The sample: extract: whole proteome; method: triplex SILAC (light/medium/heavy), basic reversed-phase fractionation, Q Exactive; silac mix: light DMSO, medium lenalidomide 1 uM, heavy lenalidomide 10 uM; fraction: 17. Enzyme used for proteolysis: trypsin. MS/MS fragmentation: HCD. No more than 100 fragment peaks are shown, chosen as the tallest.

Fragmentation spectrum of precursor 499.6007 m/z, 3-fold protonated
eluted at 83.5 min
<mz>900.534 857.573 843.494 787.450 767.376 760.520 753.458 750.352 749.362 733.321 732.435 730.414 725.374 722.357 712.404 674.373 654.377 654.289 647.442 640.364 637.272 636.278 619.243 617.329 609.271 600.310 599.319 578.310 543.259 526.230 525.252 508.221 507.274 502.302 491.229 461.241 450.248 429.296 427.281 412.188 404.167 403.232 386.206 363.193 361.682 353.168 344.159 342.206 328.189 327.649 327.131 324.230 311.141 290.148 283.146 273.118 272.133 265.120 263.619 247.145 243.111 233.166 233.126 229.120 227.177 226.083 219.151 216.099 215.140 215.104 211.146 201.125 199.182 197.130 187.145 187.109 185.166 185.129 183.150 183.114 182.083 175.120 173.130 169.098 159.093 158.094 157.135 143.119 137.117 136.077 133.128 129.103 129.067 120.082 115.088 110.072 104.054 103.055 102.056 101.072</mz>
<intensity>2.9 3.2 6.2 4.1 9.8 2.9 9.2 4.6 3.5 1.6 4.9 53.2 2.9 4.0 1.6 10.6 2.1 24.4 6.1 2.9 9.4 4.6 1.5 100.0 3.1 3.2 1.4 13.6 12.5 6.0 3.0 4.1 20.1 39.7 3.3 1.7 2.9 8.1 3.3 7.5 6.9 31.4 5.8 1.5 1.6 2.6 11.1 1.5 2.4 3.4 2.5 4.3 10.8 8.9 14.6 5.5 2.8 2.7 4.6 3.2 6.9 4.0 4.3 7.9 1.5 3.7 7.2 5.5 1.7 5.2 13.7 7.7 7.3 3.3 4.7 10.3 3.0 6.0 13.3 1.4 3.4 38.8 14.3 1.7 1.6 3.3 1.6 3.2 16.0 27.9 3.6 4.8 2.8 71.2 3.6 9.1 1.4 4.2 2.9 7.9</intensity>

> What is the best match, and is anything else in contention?
FYTNQLLDVLDR
P(correct): 0.99
Could also be: none close

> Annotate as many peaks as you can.
imm Q = 101.072, imm F = 120.082, imm Y = 136.077, y1-NH3 = 158.094, y1 = 175.120, int. DV-CO = 187.109, int. LL-CO = 199.182, int. LD-CO = 201.125, int. DV = 215.104, int. TN = 216.099, int. LL = 227.177, int. LD = 229.120, int. NQ = 243.111, int. YT = 265.120, y2-NH3 = 273.118, a2 = 283.146, y2 = 290.148, b2 = 311.141, int. LDV = 328.189, int. LLD = 342.206, int. TNQ = 344.159, y3-NH3 = 386.206, y3 = 403.232, b3 = 412.188, y4 = 502.302, b4-H2O = 508.221, b4 = 526.230, y5-H2O = 599.319, y5 = 617.329, b5-H2O = 636.278, b5-NH3 = 637.272, b5 = 654.289, y6-H2O = 712.404, y6 = 730.414, b6-H2O = 749.362, b6-NH3 = 750.352, b6 = 767.376, y7 = 843.494

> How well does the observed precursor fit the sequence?
theoretical_mz=499.5963; error=+8.8 ppm.